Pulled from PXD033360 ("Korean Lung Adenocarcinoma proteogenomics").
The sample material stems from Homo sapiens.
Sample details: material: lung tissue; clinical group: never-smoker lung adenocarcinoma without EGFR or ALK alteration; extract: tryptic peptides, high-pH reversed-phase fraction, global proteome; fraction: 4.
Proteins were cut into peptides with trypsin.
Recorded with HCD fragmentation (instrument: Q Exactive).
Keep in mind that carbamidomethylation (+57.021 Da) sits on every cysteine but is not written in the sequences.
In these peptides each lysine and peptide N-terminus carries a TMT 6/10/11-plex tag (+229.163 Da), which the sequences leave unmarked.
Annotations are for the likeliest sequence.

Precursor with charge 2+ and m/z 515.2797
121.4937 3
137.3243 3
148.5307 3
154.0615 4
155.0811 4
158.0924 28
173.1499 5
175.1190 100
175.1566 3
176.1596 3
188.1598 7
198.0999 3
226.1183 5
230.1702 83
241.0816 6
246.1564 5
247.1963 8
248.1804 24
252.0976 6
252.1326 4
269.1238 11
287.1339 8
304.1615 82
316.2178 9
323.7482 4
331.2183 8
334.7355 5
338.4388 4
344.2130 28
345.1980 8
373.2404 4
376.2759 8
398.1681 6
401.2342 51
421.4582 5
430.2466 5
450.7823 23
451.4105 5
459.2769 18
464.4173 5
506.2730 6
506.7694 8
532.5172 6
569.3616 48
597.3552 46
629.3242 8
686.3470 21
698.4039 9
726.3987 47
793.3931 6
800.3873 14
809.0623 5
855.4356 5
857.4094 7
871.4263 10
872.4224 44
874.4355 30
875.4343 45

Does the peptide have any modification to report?
Negative.

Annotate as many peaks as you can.
m/z 175.1190: y1
m/z 304.1615: y2
m/z 629.3242: y5
m/z 686.3470: y6
m/z 344.2130: b1
m/z 401.2342: b2
m/z 597.3552: b4
m/z 726.3987: b5
m/z 855.4356: b6
m/z 158.0924: y1-NH3
m/z 287.1339: y2-NH3
m/z 316.2178: a1
m/z 373.2404: a2
m/z 569.3616: a4
m/z 698.4039: a5
m/z 506.2730: p-H2O++
m/z 506.7694: p-NH3++
m/z 155.0811: internal-GP
m/z 230.1702: tag ion

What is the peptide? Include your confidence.
NGPVEER (confidence 98%)

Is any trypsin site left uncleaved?
No missed cleavages.